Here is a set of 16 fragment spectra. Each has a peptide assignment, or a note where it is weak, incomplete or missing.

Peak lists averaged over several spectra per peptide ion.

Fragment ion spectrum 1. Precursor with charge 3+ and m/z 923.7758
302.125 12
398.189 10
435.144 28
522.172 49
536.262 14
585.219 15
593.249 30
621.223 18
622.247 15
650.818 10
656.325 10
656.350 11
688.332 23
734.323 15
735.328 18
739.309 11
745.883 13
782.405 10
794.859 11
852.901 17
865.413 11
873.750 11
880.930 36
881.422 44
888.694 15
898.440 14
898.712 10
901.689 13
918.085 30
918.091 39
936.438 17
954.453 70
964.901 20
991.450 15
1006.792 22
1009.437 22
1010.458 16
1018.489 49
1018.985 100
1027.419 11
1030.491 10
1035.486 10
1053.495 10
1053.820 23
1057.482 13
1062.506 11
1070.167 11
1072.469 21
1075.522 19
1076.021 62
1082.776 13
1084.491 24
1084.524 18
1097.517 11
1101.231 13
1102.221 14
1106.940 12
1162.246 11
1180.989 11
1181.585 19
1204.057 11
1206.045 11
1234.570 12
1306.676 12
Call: FGDDSVLQFGGGTLGHPWGNAPGAAANR
Posterior probability: 90%
Theoretical neutral mass: 2768.3055 Da
Residues the ladder does not order: F1-D4, G10-L14, G15-H16, G19-A21, P22-R28
Identified fragments: 656.350 y7, 898.440 y10, 1084.524 y11, 1181.585 y12, 688.332 y14(2+), 880.930 y19(2+), 954.453 y20(2+), 1018.489 y21(2+), 435.144 b4, 522.172 b5, 621.223 b6, 734.323 b7, 1009.437 b9, 794.859 b16(2+), 936.438 b18(2+), 1057.482 b21(2+), 881.422 y10-NH3, 991.450 b9-H2O, 1097.517 b22-NH3(2+), 593.249 a6, 918.091 precursor-NH3(3+), 1018.985 y21(2+) iso1

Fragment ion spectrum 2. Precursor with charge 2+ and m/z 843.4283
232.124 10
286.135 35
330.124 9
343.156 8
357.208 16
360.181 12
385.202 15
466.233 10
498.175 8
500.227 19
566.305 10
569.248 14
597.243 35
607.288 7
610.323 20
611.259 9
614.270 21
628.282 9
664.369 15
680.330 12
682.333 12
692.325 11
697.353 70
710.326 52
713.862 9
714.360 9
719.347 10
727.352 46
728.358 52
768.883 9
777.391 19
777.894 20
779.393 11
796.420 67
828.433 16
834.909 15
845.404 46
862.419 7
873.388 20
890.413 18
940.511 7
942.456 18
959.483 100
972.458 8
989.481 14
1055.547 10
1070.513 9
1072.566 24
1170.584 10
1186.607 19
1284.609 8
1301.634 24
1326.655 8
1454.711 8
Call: GLDVDNLYVSHIQVN
Posterior probability: 99%
Theoretical neutral mass: 1684.8420 Da
Residues the ladder does not order: G1-D3
Identified fragments: 232.124 y2, 360.181 y3, 610.323 y5, 697.353 y6, 796.420 y7, 959.483 y8, 1072.566 y9, 1186.607 y10, 1301.634 y11, 286.135 b3, 385.202 b4, 500.227 b5, 614.270 b6, 727.352 b7, 890.413 b8, 989.481 b9, 607.288 b11(2+), 1326.655 b12, 1454.711 b13, 777.391 b14(2+), 343.156 y3-NH3, 680.330 y6-NH3, 779.393 y7-NH3, 942.456 y8-NH3, 1055.547 y9-NH3, 1284.609 y11-NH3, 597.243 b6-NH3, 710.326 b7-NH3, 873.388 b8-NH3, 972.458 b9-NH3, 719.347 b13-NH3(2+), 768.883 b14-NH3(2+), 357.208 a4, 862.419 a8, 834.909 precursor-NH3(2+), 330.124 int. DVD, 466.233 int. SHIQ, 777.894 b14(2+) iso1

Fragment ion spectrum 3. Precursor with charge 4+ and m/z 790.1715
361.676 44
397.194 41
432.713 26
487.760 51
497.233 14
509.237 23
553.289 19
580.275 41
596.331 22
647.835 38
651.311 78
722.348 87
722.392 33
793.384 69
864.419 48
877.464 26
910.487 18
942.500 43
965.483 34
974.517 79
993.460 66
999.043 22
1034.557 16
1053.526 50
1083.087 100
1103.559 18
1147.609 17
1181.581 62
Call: GHTAAAAAAAAEPALGLTKPNAVEPPQVTFSAK
Posterior probability: 90%
Theoretical neutral mass: 3156.6568 Da
Residues the ladder does not order: G1-A6, G16-V23, P26-V28, T29-K33
Identified fragments: 553.289 y5, 877.464 y8, 974.517 y9, 487.760 y9(2+), 1103.559 y10, 942.500 y18(2+), 999.043 y19(2+), 1034.557 y20(2+), 1083.087 y21(2+), 722.392 y21(3+), 1147.609 y22(2+), 509.237 b6, 580.275 b7, 651.311 b8, 722.348 b9, 361.676 b9(2+), 793.384 b10, 397.194 b10(2+), 864.419 b11, 432.713 b11(2+), 993.460 b12, 497.233 b12(2+)

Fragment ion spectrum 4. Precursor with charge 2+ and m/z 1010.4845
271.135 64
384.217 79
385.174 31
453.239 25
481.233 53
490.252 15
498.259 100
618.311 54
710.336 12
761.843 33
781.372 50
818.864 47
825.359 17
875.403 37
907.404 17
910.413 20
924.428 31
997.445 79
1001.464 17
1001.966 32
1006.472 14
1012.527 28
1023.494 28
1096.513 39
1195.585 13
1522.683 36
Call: GNVINPDDVVSEYGADSLR
Posterior probability: 99%
Theoretical neutral mass: 2018.9545 Da
Residues the ladder does not order: G1-V3, P6-D7, G14-A15, D16-R19
Identified fragments: 490.252 y4, 618.311 y6, 781.372 y7, 910.413 y8, 997.445 y9, 1096.513 y10, 1195.585 y11, 1522.683 y14, 761.843 y14(2+), 818.864 y15(2+), 875.403 y16(2+), 271.135 b3, 384.217 b4, 498.259 b5, 710.336 b7, 825.359 b8, 924.428 b9, 1023.494 b10, 481.233 b5-NH3, 907.404 b9-NH3, 1006.472 b10-NH3, 1001.464 precursor-H2O(2+), 1001.966 precursor-NH3(2+)

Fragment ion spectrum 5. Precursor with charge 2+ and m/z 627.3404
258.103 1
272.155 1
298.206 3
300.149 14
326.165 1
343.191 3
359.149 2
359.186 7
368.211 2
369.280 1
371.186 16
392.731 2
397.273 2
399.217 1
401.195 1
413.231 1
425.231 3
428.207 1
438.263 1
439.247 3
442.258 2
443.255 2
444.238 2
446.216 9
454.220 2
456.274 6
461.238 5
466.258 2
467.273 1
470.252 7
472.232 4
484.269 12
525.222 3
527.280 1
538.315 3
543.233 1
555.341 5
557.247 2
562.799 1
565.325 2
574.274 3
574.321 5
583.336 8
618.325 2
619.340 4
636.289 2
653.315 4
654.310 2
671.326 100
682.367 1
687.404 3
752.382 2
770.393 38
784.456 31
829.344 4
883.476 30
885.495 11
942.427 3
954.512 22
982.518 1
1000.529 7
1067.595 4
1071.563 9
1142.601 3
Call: GELALVPQSPDK
Posterior probability: 99%
Theoretical neutral mass: 1252.6663 Da
Residues the ladder does not order: G1-E2, P10-K12
Identified fragments: 359.186 y3, 446.216 y4, 574.274 y5, 671.326 y6, 770.393 y7, 883.476 y8, 954.512 y9, 1067.595 y10, 300.149 b3, 371.186 b4, 484.269 b5, 583.336 b6, 428.207 y4-H2O, 557.247 y5-NH3, 653.315 y6-H2O, 752.382 y7-H2O, 466.258 b5-H2O, 565.325 b6-H2O, 272.155 a3, 343.191 a4, 456.274 a5, 555.341 a6, 618.325 precursor-H2O(2+), 298.206 int. LAL, 397.273 int. LALV, 438.263 int. LVPQ, 525.222 int. PQSPD, 654.310 y6-H2O iso1

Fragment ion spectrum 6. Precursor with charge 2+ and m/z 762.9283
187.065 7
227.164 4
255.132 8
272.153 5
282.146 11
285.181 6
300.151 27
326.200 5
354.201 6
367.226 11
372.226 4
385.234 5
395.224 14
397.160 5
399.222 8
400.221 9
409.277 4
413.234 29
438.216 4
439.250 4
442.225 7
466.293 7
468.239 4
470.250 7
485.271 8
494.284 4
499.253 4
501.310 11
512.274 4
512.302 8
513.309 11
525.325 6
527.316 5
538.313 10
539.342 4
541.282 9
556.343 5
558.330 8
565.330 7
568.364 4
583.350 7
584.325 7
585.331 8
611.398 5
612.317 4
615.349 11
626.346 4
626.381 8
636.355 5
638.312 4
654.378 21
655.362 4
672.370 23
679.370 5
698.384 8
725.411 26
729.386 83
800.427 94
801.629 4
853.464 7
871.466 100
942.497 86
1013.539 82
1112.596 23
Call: EGLLVAAAAGGGGGGIVR
Posterior probability: 99%
Theoretical neutral mass: 1523.8420 Da
Residues the ladder does not order: E1-G2, G14-R18
Identified fragments: 501.310 y5, 558.330 y6, 615.349 y7, 672.370 y8, 729.386 y9, 800.427 y10, 871.466 y11, 942.497 y12, 1013.539 y13, 1112.596 y14, 187.065 b2, 300.151 b3, 413.234 b4, 512.302 b5, 654.378 b7, 725.411 b8, 853.464 b10, 282.146 b3-H2O, 395.224 b4-H2O, 494.284 b5-H2O, 565.330 b6-H2O, 636.355 b7-H2O, 272.153 a3, 385.234 a4, 626.381 a7

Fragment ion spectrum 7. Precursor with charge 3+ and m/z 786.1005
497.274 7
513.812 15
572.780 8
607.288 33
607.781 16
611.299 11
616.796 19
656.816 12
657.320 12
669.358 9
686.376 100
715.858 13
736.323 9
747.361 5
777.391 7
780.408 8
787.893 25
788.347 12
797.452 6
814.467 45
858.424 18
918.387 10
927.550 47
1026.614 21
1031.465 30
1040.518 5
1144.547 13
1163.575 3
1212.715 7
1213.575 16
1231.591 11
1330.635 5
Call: FASPDRDELISVVIKPSNQLK
Posterior probability: 90%
Theoretical neutral mass: 2355.2798 Da
Residues the ladder does not order: F1-E8, P16-K21
Identified fragments: 686.376 y6, 814.467 y7, 927.550 y8, 1026.614 y9, 513.812 y9(2+), 1212.715 y11, 918.387 b8, 1031.465 b9, 1144.547 b10, 572.780 b10(2+), 1231.591 b11, 1330.635 b12, 1213.575 b11-H2O, 607.288 b11-H2O(2+), 607.781 b11-NH3(2+), 656.816 b12-H2O(2+), 657.320 b12-NH3(2+), 1040.518 b19-NH3(2+), 780.408 precursor-NH3(3+)

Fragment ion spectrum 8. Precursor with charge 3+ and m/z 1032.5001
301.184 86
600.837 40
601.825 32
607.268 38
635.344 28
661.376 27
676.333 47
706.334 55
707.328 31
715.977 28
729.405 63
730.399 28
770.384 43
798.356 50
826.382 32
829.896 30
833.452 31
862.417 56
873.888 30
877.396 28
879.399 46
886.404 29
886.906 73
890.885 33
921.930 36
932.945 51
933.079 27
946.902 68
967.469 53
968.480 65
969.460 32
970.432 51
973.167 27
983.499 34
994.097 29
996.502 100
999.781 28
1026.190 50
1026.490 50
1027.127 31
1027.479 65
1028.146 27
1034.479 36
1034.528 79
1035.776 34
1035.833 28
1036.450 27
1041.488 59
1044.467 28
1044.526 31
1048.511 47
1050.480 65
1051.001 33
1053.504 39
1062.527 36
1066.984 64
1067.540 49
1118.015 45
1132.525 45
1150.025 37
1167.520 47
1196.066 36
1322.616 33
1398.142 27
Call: GPVEN[+0.9840]LADHLADPVNNNAWAYATNFVPGK
Posterior probability: 35%
Alternatives: GPVENLADHLADPVN[+0.9840]NNAWAYATNFVPGK 25%; GPVENLADHLADPVNN[+0.9840]NAWAYATNFVPGK 15%; GPVENLADHLADPVNNN[+0.9840]AWAYATNFVPGK 15%
Identified fragments (first sequence): 301.184 y3, 833.452 y8, 996.502 y9, 1067.540 y10, 886.404 b17(2+), 921.930 b18(2+), 1050.480 b20(2+), 1167.520 b22(2+), 1398.142 b26(2+), 706.334 b14-H2O(2+), 877.396 b17-H2O(2+), 1041.488 b20-H2O(2+), 1026.490 precursor-H2O(3+)

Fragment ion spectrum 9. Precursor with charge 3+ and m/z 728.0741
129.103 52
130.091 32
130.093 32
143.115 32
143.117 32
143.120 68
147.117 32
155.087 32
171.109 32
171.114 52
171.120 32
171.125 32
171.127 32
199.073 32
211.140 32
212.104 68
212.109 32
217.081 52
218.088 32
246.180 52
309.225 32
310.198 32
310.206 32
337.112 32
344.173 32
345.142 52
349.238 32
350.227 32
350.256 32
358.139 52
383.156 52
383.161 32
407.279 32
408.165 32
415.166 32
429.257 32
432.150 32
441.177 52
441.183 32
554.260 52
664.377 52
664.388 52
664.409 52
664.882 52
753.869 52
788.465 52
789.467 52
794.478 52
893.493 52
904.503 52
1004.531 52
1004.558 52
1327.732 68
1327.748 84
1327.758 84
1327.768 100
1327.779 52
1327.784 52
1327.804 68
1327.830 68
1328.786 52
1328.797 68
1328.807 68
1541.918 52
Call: GLLNDQTLPLLTDSALRDVK
Posterior probability: 90%
Theoretical neutral mass: 2181.2005 Da
Residues the ladder does not order: G1-L2, L3-Q6, T7-L8, P9-L11, T12-D13, S14-D18
Identified fragments: 147.117 y1, 246.180 y2, 788.465 y7, 1004.531 y9, 1327.758 y12, 664.388 y12(2+), 1541.918 y14, 171.114 b2, 129.103 y1-H2O, 130.091 y1-NH3, 344.173 y3-NH3, 143.117 a2, 664.882 y12(2+) iso1, 789.467 y7 iso1

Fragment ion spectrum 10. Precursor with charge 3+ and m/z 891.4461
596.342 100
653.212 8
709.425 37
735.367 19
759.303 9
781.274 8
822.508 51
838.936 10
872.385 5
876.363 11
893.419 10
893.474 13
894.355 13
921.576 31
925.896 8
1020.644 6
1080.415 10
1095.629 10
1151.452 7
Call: GFM[+15.9949]GDEQLGEALEGSDVVIIPAGVPR
Posterior probability: 90%
Theoretical neutral mass: 2671.3163 Da
Residues the ladder does not order: G1-E6, G9-E10, L12-D16, P21-R26
Identified fragments: 596.342 y6, 709.425 y7, 822.508 y8, 921.576 y9, 1020.644 y10, 653.212 b6, 781.274 b7, 894.355 b8, 1080.415 b10, 1151.452 b11

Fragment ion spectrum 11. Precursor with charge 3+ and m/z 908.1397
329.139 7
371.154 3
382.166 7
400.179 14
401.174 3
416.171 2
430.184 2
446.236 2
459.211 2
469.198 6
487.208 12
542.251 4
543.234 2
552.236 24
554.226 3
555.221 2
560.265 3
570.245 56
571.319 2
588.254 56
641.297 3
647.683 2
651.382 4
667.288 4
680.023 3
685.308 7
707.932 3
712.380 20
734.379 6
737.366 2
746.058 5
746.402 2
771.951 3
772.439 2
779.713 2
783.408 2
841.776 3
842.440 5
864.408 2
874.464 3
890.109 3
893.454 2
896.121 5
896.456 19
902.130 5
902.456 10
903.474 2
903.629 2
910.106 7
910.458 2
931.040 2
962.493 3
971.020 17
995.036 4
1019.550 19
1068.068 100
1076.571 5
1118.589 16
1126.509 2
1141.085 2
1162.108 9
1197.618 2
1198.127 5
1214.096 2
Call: EAQASTPPPPPPLLSLDDLSHLSPSR
Posterior probability: 90%
Theoretical neutral mass: 2721.3974 Da
Residues the ladder does not order: E1-Q3, P9-L19, S20-L22, S23-R26
Identified fragments: 446.236 y4, 783.408 y7, 971.020 y18(2+), 1019.550 y19(2+), 1068.068 y20(2+), 1118.589 y21(2+), 1162.108 y22(2+), 1197.618 y23(2+), 329.139 b3, 400.179 b4, 487.208 b5, 588.254 b6, 685.308 b7, 962.493 y18-NH3(2+), 382.166 b4-H2O, 469.198 b5-H2O, 570.245 b6-H2O, 667.288 b7-H2O, 459.211 a5, 560.265 a6, 902.130 precursor-H2O(3+), 902.456 precursor-NH3(3+), 1198.127 y23(2+) iso1

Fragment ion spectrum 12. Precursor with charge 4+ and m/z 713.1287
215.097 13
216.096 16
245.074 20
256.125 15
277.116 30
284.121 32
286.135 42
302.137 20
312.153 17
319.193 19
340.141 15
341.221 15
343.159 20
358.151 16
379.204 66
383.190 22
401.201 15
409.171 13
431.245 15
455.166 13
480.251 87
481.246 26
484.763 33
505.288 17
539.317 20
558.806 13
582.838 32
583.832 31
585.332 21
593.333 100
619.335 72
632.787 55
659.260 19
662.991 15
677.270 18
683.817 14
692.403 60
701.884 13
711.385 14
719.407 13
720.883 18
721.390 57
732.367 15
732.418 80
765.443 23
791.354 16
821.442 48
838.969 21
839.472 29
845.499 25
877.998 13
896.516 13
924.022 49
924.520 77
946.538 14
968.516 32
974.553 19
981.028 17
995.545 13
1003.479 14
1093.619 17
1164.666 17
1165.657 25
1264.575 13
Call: EDIDGFLVGGASLKAPDFATIINSVTAK
Posterior probability: 90%
Theoretical neutral mass: 2848.4858 Da
Residues the ladder does not order: E1-D2, D4-F6, L7-V8, A11-K14, A15-D17, F18-A19, S24-V25, T26-K28
Identified fragments: 319.193 y3, 505.288 y5, 619.335 y6, 732.418 y7, 845.499 y8, 946.538 y9, 1164.666 y11, 582.838 y11(2+), 924.022 y18(2+), 981.028 y20(2+), 245.074 b2, 358.151 b3, 677.270 b6, 1003.479 b10, 701.884 b14(2+), 340.141 b3-H2O, 455.166 b4-H2O, 659.260 b6-H2O, 216.096 int. GAS, 284.121 int. APD, 286.135 int. IDG, 924.520 y18(2+) iso1

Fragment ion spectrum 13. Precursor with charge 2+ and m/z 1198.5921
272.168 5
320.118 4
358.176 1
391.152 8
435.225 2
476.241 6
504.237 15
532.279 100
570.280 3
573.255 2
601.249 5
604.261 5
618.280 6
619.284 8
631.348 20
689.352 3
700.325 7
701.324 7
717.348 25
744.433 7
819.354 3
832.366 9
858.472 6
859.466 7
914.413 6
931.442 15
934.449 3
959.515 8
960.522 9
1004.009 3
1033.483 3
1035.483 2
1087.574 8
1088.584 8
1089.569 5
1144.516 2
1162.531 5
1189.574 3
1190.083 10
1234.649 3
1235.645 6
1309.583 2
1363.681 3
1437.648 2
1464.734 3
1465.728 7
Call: FDGAIN[+0.9840]VDVTEFQTNLVPYPR
Posterior probability: 70%
Alternatives: FDGAINVDVTEFQ[+0.9840]TNLVPYPR 20%; FDGAINVDVTEFQTN[+0.9840]LVPYPR 10%
Identified fragments (first sequence): 272.168 y2, 435.225 y3, 532.279 y4, 631.348 y5, 744.433 y6, 858.472 y7, 959.515 y8, 1087.574 y9, 1234.649 y10, 1363.681 y11, 1464.734 y12, 320.118 b3, 391.152 b4, 504.237 b5, 1033.483 b10, 1162.531 b11, 1309.583 b12, 1437.648 b13, 601.249 b6-H2O, 700.325 b7-H2O, 914.413 b9-H2O, 1144.516 b11-H2O, 476.241 a5, 1189.574 precursor-H2O(2+), 1190.083 precursor-NH3(2+), 358.176 int. PYP, 960.522 y8 iso1, 1088.584 y9 iso1

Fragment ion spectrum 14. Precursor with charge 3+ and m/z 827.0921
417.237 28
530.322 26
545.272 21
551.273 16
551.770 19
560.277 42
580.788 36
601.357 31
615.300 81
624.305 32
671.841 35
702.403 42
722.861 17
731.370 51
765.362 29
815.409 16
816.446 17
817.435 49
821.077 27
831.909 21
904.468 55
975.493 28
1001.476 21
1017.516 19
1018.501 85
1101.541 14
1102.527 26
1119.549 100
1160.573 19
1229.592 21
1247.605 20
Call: FVYAHFPINASITNSN[+0.9840]TAIEIR
Posterior probability: 99%
Theoretical neutral mass: 2478.2543 Da
Residues the ladder does not order: F1-F6, P7-I8, E20-R22
Identified fragments: 417.237 y3, 530.322 y4, 601.357 y5, 702.403 y6, 817.435 y7, 904.468 y8, 1018.501 y9, 1119.549 y10, 560.277 y10(2+), 765.362 b6, 975.493 b8, 545.272 b9(2+), 1160.573 b10, 580.788 b10(2+), 1247.605 b11, 624.305 b11(2+), 731.370 b13(2+), 831.909 b15(2+), 1001.476 y9-NH3, 1101.541 y10-H2O, 1102.527 y10-NH3, 551.273 y10-H2O(2+), 551.770 y10-NH3(2+), 1229.592 b11-H2O, 615.300 b11-H2O(2+), 671.841 b12-H2O(2+), 722.861 b13-NH3(2+), 821.077 precursor-H2O(3+)

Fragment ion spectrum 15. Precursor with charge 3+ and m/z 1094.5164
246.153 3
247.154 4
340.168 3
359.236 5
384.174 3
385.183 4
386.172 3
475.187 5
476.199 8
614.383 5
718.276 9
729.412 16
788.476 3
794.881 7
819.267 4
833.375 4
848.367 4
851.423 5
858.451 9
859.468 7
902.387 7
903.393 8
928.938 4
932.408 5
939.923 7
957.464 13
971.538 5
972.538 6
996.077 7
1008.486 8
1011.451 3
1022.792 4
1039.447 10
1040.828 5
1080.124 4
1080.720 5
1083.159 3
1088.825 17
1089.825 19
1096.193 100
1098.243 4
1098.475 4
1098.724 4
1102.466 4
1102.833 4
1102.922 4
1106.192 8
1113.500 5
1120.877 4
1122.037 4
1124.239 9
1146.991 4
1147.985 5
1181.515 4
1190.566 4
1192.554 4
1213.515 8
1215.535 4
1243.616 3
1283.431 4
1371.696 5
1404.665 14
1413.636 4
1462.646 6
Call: GSAC[+57.0215]VAGDALHPMTPDLGQGGC[+57.0215]SALEDGVVLAR
Posterior probability: 90%
Theoretical neutral mass: 3280.5275 Da
Residues the ladder does not order: G1-V5, A6-D8, A9-L10, P12-T14, P15-D16, G18-Q19, G20-A24, G28-V30, A32-R33
Identified fragments: 246.153 y2, 359.236 y3, 614.383 y6, 729.412 y7, 858.451 y8, 971.538 y9, 794.881 y16(2+), 851.423 y17(2+), 957.464 y19(2+), 1122.037 y22(2+), 1190.566 y23(2+), 475.187 b5, 718.276 b8, 902.387 b10, 1039.447 b11, 939.923 b19(2+), 1113.500 y22-NH3(2+), 1146.991 b24-H2O(2+), 1011.451 a11, 1088.825 precursor-NH3(3+), 859.468 y8 iso1, 903.393 b10 iso1, 972.538 y9 iso1

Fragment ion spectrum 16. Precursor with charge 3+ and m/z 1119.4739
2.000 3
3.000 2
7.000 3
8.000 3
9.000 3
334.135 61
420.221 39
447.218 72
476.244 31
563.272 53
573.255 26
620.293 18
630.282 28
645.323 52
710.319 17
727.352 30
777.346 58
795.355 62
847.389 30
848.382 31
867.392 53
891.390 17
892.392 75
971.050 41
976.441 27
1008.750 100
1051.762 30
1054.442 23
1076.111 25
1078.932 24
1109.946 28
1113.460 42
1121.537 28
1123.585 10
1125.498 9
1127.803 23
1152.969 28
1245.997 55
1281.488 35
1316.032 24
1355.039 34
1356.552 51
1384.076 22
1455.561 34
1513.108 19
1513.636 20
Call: GFEIGSGFAGTDFTGSEHNDEFYMDEAGNVR
Posterior probability: 90%
Theoretical neutral mass: 3355.4000 Da
Residues the ladder does not order: G1-E3, G5-G7, G10-F22, M24-D25, E26-R31
Identified fragments: 645.323 y6, 891.390 y8, 1054.442 y9, 1245.997 y22(2+), 1281.488 y23(2+), 1355.039 y24(2+), 1455.561 y27(2+), 334.135 b3, 447.218 b4, 795.355 b8, 1356.552 b25(2+), 573.255 b6-H2O, 630.282 b7-H2O, 777.346 b8-H2O, 848.382 b9-H2O, 1513.636 b16-H2O, 1113.460 precursor-H2O(3+)

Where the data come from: Origin (species): Zea mays. Fragmentation technique: CID.